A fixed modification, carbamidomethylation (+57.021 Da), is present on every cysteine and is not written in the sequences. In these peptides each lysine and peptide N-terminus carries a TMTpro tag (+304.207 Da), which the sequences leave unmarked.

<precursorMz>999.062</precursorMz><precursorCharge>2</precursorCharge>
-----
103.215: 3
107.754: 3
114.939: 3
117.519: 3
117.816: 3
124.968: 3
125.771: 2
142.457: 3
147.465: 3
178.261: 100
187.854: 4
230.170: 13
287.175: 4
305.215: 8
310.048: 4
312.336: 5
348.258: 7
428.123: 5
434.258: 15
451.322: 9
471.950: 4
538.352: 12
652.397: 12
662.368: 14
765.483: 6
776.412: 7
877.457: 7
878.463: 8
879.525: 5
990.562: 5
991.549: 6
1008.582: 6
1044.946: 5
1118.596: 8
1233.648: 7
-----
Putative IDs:
1. EIDNTLQNINSK [near certain, 99%]
Modifications: only the fixed ones
Chemical formula: C73[13C]14H147N19[15N]4O29
Backbone bonds with an ion: 9 of 11
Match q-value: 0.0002
From protein: Spectrin alpha chain, erythrocytic 1 (Spta1, P08032)
Position in protein: 1363-1374
Observed mass: 1996.109 Da
Fragment assignments:
451.322,y1
538.352,y2
652.397,y3
765.483,y4
879.525,y5
434.258,b1
662.368,b3
776.412,b4
877.457,b5
1118.596,b7
305.215,cleaved tag

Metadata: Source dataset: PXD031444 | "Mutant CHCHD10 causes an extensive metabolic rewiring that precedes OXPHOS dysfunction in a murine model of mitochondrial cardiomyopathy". The sample under study is from Mus musculus. Sample conditions: material: heart. Proteins were digested with trypsin. Setup: Orbitrap Fusion Lumos, HCD.